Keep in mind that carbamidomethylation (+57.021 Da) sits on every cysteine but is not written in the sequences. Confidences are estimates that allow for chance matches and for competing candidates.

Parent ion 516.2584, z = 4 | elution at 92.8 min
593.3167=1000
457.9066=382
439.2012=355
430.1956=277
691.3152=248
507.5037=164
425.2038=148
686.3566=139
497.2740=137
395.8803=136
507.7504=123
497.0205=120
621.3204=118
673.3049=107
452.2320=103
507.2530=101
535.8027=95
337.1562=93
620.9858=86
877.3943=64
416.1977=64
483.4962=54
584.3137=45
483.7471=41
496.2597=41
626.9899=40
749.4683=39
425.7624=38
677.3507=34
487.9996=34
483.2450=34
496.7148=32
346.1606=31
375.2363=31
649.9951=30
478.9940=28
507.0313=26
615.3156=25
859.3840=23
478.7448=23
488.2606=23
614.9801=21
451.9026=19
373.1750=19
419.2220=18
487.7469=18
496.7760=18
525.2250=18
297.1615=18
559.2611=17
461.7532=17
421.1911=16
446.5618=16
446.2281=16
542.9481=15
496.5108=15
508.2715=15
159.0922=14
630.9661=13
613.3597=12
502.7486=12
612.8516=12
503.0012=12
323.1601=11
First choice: GGSPHSPAWN[Deamidated]GYTPLHIAAK (confidence 90%)
Calculated monoisotopic mass: 2061.0068 Da
Precursor error: -1.1 ppm
Backbone bonds with an ion: 9 of 19
Protein: Ankyrin-1 (Ank1, Q02357)
Protein positions: 588-607
Observed mass: 2061.004 Da
Fragment ions: [(159.0922, "immonium W"), (337.1562, "b8-H2O 2+"), (346.1606, "b8 2+"), (375.2363, "y7 2+"), (395.8803, "y11 3+"), (425.7624, "y8 2+"), (430.1956, "b9-H2O 2+"), (439.2012, "b9 2+"), (457.9066, "y12 3+"), (487.7469, "y18 4+"), (487.9996, "y18 4+ M+1"), (496.7148, "b10 2+"), (525.2250, "b11 2+"), (535.8027, "y10 2+"), (542.9481, "y15 3+"), (584.3137, "y11-H2O 2+"), (593.3167, "y11 2+"), (620.9858, "y17 3+"), (621.3204, "y17 3+ M+1"), (649.9951, "y18 3+"), (673.3049, "b8-H2O"), (677.3507, "y12-H2O 2+"), (686.3566, "y12 2+"), (691.3152, "b8"), (749.4683, "y7"), (859.3840, "b9-H2O"), (877.3943, "b9")]

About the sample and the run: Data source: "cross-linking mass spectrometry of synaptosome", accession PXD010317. The sample analysed here came from Mus musculus. Sample details: run type: fraction series; strain: C57BL/6; material: hippocampus; extract: synaptosome fraction; treatment: DSSO cross-linking; fraction: SCX fraction 17. Enzyme used for proteolysis: trypsin. Spectra were recorded on LTQ Orbitrap Elite using CID fragmentation.